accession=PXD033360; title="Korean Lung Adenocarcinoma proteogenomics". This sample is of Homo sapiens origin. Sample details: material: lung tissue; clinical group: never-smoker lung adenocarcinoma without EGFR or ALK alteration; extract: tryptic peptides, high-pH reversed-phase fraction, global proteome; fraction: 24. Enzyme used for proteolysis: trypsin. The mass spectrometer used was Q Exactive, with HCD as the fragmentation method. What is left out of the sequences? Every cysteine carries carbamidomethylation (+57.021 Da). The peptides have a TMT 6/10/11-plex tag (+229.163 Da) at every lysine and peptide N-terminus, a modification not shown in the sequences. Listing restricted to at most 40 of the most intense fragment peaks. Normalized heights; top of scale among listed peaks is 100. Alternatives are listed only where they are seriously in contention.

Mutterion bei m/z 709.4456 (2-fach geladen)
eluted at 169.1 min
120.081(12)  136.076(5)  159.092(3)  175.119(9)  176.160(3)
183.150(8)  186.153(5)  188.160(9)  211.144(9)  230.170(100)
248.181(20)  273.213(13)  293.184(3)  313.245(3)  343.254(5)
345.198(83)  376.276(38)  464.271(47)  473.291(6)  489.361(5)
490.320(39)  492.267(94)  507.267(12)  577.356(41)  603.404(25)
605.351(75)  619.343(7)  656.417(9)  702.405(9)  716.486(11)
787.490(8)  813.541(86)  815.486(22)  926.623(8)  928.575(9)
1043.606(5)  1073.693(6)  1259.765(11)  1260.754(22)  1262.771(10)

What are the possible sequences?
DFLPLLNK - confident, 99%

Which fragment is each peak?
{"intact tag": 230.17, "b2": 492.27, "y5": 813.54, "b1": 345.20, "b3": 605.35, "a2": 464.27, "a3": 577.36, "y2": 490.32, "y1": 376.28, "y3": 603.40, "b5": 815.49, "Imm-F": 120.08, "y4": 716.49, "b4": 702.41, "b6": 928.58, "int. LP": 211.14, "int. LP-CO": 183.15, "y6": 926.62, "a5": 787.49, "y7": 1073.69, "y2-NH3": 473.29}

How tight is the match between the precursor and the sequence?
That is an error of +1.4 ppm, since the calculated m/z is 709.4446.